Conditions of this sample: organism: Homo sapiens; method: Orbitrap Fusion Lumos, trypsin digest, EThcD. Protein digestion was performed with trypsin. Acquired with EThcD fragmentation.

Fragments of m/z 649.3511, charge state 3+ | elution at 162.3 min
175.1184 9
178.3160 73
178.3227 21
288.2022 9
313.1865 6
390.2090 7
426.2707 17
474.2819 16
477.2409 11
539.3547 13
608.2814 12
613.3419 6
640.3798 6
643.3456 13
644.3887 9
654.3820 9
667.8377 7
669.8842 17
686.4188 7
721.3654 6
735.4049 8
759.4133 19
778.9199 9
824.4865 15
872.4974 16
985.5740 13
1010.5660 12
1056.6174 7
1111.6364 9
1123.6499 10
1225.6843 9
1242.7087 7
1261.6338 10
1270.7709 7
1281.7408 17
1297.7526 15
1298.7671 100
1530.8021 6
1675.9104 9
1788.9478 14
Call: SLAQLVGGIESGILMSTNR (confidence 0.99)
Chemical formula: C82H144N24O28S
Calculated monoisotopic mass: 1945.0303 Da
Precursor error: +0.6 ppm
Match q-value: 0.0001
Stretches of unproven order: S1-Q4, L5-V6, G8-E10, S11-I13, T17-N18
Assigned peaks:
ion	m/z
y1	175.12
y3	390.21
y4	477.24
y5	608.28
y6	721.37
y13++	667.84
z12	1261.63
z15	1530.80
b13	1225.68
c7	686.42
c10	985.57
c13	1242.71
c18	1788.95
parent-H2O+++	643.35
Likely co-fragmented peptide: GLAALIDGLWLR (2+), giving y2 288.20, b4 313.19, b5 426.27, y3 474.28, b6 539.35, y5 644.39, b7 654.38, y6 759.41, b9 824.49, y7 872.50, b10 1010.57, y9 1056.62, b11 1123.65